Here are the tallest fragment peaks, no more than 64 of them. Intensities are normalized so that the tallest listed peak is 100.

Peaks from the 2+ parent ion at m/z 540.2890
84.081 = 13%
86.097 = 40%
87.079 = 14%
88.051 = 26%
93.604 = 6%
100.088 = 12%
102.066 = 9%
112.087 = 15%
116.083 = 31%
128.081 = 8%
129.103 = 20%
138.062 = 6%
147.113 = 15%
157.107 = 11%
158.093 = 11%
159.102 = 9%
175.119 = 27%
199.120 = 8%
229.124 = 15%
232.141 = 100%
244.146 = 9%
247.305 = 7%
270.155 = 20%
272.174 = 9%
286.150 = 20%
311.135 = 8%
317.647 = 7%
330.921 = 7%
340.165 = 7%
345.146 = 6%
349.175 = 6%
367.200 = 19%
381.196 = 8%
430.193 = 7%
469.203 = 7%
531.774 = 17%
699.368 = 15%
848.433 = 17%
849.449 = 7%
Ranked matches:
1. RSHPLAADGR [90%]
Matched intensity: 43% | Bonds covered: 3 of 9 | Protein match: Nucleotide-binding protein SPD_1396 (SPD_1396, Q04JI2) | Location: 109-118 | Organism: Streptococcus pneumoniae | Order taken from the database: R1-H3, P4-D8
Marked peaks:
175.119: y1
232.141: y2
699.368: y7
381.196: b3
848.433: b8
157.107: y1-H2O
158.093: y1-NH3
531.774: prec-NH3(2+)
86.097: imm. L/I
112.087: imm. R-NH3

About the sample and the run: Species listed for the study: Streptococcus pneumoniae TIGR4 and Streptococcus pneumoniae D39. Sample conditions: strain: TIGR4; genotype: wild type; material: cell lysate; extract: size-exclusion fractions 4-5, >10 kDa, SDS-PAGE band. Enzymatic digestion was performed using trypsin. Spectrometer: Q Exactive HF.